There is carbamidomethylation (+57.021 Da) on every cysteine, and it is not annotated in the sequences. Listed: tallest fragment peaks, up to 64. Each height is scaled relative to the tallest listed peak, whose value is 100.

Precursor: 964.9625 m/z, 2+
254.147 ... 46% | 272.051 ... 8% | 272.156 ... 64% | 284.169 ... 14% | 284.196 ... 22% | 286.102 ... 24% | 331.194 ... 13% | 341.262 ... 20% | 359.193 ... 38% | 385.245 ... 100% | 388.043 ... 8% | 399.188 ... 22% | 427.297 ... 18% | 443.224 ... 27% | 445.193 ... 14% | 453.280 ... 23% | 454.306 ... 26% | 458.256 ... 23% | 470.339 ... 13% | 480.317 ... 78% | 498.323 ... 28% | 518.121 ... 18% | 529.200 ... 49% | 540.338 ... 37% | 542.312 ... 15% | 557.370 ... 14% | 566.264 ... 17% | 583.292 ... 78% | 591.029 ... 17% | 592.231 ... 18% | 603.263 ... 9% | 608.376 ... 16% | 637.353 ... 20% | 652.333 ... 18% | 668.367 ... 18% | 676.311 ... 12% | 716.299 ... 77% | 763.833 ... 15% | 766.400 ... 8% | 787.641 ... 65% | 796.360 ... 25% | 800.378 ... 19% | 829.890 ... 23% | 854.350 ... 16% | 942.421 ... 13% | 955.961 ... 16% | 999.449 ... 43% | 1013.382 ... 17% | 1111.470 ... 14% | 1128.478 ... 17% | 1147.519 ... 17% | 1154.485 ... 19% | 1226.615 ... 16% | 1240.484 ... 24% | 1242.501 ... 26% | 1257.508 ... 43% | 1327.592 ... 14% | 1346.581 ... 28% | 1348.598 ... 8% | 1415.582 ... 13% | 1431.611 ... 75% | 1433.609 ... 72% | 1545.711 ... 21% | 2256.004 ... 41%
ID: GTILISSEEGETEANNHK (good, 90%)
Modifications: none
Formula: C79H129N23O33
Precursor error: -1.0 ppm
Neutral mass: 1927.910 Da
Order taken from the database: G1-I3, E11-E13, A14-N16, H17-K18
What each peak is: 254.147 [b3-H2O], 272.156 [b3], 284.169 [y2], 385.245 [b4], 480.317 [b5-H2O], 498.323 [b5], 566.264 [y5-NH3], 583.292 [y5], 716.299 [y13++], 763.833 [y14-H2O++], 796.360 [y7-NH3], 942.421 [y8], 955.961 [precursor-H2O++], 999.449 [y9], 1111.470 [y10-NH3], 1128.478 [y10], 1240.484 [y11-NH3], 1257.508 [y11], 1431.611 [y13]

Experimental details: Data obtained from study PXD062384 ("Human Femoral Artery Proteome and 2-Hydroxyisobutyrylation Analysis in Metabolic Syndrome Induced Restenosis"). Organism of origin: Homo sapiens. The protein sample was treated with trypsin for digestion. Data were collected on timsTOF Pro. The peak lists were processed by MaxQuant, which moves fragments of known charge to their 1+ m/z.